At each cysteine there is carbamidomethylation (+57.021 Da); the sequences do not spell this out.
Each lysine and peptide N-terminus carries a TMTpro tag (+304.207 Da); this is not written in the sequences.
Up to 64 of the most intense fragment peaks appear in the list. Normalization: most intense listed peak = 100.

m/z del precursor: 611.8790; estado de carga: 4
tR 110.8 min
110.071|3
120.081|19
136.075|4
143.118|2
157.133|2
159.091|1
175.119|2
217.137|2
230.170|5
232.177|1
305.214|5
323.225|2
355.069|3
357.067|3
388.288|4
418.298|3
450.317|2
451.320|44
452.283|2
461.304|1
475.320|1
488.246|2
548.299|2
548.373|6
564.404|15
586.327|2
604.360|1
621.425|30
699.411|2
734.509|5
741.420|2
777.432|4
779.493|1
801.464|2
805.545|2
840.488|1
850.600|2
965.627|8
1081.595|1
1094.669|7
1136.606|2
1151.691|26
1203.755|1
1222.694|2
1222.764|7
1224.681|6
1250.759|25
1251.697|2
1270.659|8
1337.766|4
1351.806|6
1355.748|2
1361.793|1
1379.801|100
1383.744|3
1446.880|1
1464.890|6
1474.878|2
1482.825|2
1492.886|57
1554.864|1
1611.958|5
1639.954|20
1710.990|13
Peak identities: 451.320 = y1, 564.404 = y2, 621.425 = y3, 734.509 = y4, 805.545 = y5, 418.298 = b1, 850.600 = b2, 965.627 = b3, 1094.669 = b4, 1151.691 = b5, 1250.759 = b6, 1379.801 = b7, 1492.886 = b8, 1639.954 = b9, 1710.990 = b10, 1361.793 = b7-18, 1474.878 = b8-18, 1222.764 = a6, 1351.806 = a7, 1464.890 = a8, 1611.958 = a9, 120.081 = immonium F, 305.214 = whole tag
Peptide call: LKDEGVELFAIGIK (confidence 99%)
Modified residues: only the fixed ones
Chemical formula: C95[13C]21H193N19[15N]6O30
Precursor error: -0.1 ppm
Share of listed intensity explained: 80%
Species: Mus musculus
Residues whose order the peaks leave open: none

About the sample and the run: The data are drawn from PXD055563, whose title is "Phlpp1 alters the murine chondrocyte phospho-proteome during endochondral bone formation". Material from Mus musculus was analysed. The sample: material: chondrocytes; extract: total protein (unenriched); fraction: 02. The digestion used trypsin. The experiment used Orbitrap Fusion Lumos as its mass spectrometer.